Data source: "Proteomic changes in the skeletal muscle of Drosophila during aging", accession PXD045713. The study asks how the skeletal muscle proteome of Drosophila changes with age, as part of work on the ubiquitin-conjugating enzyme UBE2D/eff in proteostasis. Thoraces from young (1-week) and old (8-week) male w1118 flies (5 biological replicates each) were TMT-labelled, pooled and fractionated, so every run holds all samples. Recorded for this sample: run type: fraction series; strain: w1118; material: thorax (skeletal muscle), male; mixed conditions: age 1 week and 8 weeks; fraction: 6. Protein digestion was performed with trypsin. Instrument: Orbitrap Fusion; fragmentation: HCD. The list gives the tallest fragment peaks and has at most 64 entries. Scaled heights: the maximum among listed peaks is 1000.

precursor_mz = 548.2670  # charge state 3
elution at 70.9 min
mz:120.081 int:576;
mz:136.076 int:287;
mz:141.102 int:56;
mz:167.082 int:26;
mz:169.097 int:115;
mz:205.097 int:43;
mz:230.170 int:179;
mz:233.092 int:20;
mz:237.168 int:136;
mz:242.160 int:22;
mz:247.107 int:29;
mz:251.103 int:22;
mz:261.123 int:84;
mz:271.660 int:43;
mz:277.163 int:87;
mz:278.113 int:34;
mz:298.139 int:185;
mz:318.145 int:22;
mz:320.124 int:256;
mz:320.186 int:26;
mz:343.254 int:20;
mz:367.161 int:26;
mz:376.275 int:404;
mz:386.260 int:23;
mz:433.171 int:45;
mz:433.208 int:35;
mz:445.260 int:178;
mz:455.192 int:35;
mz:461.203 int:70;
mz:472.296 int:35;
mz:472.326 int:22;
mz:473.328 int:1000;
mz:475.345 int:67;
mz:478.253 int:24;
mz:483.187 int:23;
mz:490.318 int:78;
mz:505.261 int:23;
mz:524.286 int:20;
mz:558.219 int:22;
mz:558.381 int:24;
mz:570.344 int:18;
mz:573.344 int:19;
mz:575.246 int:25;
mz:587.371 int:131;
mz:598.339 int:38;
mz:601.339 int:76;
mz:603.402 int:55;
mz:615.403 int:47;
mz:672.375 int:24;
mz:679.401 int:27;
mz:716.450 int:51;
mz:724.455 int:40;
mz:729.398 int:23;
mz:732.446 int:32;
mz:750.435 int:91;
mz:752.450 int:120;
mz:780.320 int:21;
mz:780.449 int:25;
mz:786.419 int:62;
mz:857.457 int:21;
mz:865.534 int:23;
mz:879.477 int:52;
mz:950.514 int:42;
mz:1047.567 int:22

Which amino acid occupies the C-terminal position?
The residue is lysine (K).

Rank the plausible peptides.
(ac)-AFGDYPAEYNPK(tmt)
Estimated probability: 0.90

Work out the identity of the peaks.
imm. F = 120.081; imm. Y = 136.076; int PA-CO = 141.102; int PA = 169.097; int FG = 205.097; cleaved tag = 230.170; y2++ = 237.168; b2 = 261.123; int YN = 278.113; int PAE = 298.139; b3 = 318.145; int FGD = 320.124; y1 = 376.275; b4 = 433.171; int YPAE = 461.203; y2 = 473.328; int FGDY = 483.187; y7++ = 524.286; y3-NH3 = 570.344; int PAEYN = 575.246; y3 = 587.371; y4 = 750.435; y5 = 879.477; y6 = 950.514; y7 = 1047.567
Likely co-fragmented peptide: (tmt)-SQPPLLTGM(ox)VK(tmt), 3+, precursor 549.00. Ions: b2 = 445.260; y2 = 475.345; y4 = 679.401; b5 = 752.450; y5 = 780.449; b6 = 865.534